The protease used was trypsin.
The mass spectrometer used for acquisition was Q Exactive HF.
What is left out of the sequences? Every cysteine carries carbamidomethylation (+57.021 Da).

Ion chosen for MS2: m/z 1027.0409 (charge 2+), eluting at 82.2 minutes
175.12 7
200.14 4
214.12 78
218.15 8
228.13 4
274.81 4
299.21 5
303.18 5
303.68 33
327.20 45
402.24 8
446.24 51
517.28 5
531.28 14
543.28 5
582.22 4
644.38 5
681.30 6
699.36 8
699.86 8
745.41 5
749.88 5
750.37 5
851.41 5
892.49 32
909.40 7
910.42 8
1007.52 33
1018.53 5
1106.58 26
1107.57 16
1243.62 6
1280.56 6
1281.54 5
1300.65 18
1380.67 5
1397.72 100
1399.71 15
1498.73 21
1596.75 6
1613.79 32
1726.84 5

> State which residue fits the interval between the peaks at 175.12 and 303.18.
The spacing comes out at 128.06. That corresponds to glutamine (Q), residue mass 128.06.

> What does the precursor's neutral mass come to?
With 1.00728 as the proton mass, (m/z − 1.00728) × 2 = 2052.067 Da.

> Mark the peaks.
175.12 y1; 303.18 y2; 402.24 y3; 531.28 y4; 644.38 y5; 745.41 y6; 892.49 y7; 1007.52 y8; 1106.58 y9; 1243.62 y10; 1300.65 y11; 1397.72 y12; 699.36 y12^2; 749.88 y13^2; 1613.79 y14; 214.12 b2; 327.20 b3; 1380.67 y12-17; 1596.75 y14-17; 299.21 a3; 1018.53 precursor-17^2; 200.14 NI-28 internal; 228.13 NI internal; 699.86 y12^2 13C

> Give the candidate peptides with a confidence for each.
VNIIDTPGHVDFTIEVQR
Estimated probability: 0.99

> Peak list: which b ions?
b2 and b3.

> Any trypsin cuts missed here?
No missed cleavages.